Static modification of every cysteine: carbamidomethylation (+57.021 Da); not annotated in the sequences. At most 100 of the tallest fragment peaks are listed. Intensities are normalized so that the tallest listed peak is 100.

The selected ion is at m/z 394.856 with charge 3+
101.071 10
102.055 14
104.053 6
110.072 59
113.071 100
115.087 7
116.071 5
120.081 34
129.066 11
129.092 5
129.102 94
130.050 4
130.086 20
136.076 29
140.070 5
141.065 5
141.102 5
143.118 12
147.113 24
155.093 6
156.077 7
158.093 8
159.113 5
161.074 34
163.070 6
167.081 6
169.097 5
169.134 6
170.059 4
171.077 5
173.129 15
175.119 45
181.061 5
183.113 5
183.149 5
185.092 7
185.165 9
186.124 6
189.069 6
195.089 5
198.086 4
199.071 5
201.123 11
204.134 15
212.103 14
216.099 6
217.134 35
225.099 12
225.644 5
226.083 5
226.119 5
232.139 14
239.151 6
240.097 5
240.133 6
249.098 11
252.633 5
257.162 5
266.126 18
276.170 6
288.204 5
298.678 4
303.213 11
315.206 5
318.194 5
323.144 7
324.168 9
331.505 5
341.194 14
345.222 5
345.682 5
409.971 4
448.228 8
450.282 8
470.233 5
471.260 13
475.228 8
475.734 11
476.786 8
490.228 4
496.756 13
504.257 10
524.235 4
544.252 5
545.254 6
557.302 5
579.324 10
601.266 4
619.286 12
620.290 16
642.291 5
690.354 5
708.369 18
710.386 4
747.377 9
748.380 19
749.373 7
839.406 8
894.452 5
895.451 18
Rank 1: TNQMEEFKR - 99%
Modifications: none; Chemical formula: C49H79N15O17S; Calculated monoisotopic mass: 1181.5499 Da; Share of listed intensity explained: 21%; Bonds covered: 7 of 8; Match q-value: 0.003
Fragment annotation: 101.071 = imm. Q; 102.055 = imm. E; 104.053 = imm. M; 120.081 = imm. F; 158.093 = y1-NH3; 175.119 = y1; 198.086 = b2-H2O; 199.071 = b2-NH3; 216.099 = b2; 217.134 = y3-NH3^2+; 225.644 = y3^2+; 303.213 = y2; 345.682 = y5-H2O^2+; 450.282 = y3; 475.228 = y7-H2O^2+; 579.324 = y4; 690.354 = y5-H2O; 708.369 = y5; 839.406 = y6

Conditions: The analysed material came from Dreissena rostriformis bugensis. Sample details: material: digestive gland. The protease used was trypsin. Data were collected on Q Exactive HF-X.